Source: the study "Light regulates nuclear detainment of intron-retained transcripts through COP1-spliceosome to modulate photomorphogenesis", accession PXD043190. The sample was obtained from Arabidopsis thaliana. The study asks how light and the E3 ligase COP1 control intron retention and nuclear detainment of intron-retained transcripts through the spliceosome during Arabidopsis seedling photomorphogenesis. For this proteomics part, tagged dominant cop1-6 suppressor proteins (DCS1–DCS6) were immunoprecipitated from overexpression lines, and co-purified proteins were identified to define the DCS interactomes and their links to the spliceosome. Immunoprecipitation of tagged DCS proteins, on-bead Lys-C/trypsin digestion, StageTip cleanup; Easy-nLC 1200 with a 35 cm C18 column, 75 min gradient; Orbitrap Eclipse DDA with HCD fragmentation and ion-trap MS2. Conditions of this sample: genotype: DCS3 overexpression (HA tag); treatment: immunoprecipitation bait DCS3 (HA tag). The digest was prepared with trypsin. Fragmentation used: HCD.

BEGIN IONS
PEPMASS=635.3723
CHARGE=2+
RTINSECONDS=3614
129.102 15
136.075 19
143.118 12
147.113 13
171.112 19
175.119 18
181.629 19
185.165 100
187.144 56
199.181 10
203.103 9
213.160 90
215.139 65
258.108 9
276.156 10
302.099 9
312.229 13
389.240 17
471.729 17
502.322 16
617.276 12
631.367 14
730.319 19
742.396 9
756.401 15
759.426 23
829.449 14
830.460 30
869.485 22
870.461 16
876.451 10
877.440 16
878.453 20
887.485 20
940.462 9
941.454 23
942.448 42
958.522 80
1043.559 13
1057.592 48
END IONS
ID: VLVAQQEILEK, probability 99%
Modified residues: none; Theoretical neutral mass: 1268.7340 Da; Error: -3.1 ppm; Bond coverage: 9 of 10; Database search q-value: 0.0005; Measured neutral mass: 1268.730 Da
Explained peaks: 147.113 -> y1 | 276.156 -> y2 | 389.240 -> y3 | 502.322 -> y4 | 631.367 -> y5 | 759.426 -> y6 | 887.485 -> y7 | 958.522 -> y8 | 1057.592 -> y9 | 213.160 -> b2 | 312.229 -> b3 | 129.102 -> y1-H2O | 742.396 -> y6-NH3 | 870.461 -> y7-NH3 | 185.165 -> a2 | 143.118 -> internal-VA-CO | 171.112 -> internal-VA | 258.108 -> internal-QE